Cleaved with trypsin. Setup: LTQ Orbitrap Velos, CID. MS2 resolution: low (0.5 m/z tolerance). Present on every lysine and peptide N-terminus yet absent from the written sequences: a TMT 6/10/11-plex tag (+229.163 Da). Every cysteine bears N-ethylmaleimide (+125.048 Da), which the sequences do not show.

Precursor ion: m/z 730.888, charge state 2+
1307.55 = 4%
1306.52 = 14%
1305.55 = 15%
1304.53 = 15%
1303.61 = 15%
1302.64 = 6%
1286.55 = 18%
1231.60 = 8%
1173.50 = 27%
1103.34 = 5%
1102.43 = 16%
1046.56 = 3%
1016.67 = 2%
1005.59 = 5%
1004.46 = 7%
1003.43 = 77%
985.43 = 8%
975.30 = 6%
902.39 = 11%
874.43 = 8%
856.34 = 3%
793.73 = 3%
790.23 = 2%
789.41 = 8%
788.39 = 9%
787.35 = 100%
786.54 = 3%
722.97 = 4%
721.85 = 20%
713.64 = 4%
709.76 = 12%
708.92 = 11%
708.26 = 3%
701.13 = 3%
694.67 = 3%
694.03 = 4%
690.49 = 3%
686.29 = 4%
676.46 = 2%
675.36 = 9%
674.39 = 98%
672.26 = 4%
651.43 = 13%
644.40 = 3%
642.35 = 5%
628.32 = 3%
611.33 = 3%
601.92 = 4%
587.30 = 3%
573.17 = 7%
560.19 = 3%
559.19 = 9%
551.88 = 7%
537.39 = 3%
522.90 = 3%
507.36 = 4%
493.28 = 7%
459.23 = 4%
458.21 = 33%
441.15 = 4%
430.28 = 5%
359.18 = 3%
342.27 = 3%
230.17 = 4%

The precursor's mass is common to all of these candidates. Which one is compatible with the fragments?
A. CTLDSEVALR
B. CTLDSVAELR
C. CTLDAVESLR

Best fit: A

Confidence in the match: 99%
Annotated peaks:
* 359.18 = y3
* 430.28 = a1
* 441.15 = y4-17
* 458.21 = y4 or b1
* 559.19 = b2
* 560.19 = b2+i
* 587.30 = y5
* 644.40 = a3
* 672.26 = b3
* 674.39 = y6
* 675.36 = y6+i
* 721.85 = p-18^2
* 787.35 = b4
* 788.39 = b4+i
* 856.34 = b5-18
* 874.43 = b5
* 902.39 = y8
* 1003.43 = y9 or b6
* 1102.43 = b7
* 1103.34 = b7+i
* 1173.50 = b8
* 1286.55 = b9